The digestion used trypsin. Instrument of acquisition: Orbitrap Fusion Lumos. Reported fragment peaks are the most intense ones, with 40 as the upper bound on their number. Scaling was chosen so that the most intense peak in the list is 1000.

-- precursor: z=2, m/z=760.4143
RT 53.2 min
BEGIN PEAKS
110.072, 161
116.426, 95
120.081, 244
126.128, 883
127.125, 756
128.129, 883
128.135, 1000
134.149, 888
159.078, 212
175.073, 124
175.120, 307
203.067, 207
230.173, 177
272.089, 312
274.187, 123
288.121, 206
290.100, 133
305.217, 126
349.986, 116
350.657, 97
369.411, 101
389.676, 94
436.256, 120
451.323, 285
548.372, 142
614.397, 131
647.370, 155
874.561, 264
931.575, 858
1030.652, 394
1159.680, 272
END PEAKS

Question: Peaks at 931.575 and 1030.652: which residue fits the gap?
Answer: Spacing 99.077 -> valine (V), residue mass 99.068.

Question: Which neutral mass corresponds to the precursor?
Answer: 1518.814 Da, i.e. (m/z − 1.00728) × 2.

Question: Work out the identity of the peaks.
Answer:
175.120: y1
274.187: y2
614.397: y5
874.561: y7
931.575: y8
1030.652: y9
1159.680: y10
203.067: b2
290.100: b3
272.089: b3-H2O
175.073: a2
288.121: int. SAE
120.081: F immonium

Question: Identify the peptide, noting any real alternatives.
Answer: {"SDSAEVGFIVQLVR": "firm"}

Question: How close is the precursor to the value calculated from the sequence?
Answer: By calculation the m/z is 760.4094, which means an error of +6.5 ppm.

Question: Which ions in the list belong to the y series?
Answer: y1, y2, y5, y7, y8, y9 and y10.

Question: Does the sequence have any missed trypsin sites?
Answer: Zero missed sites.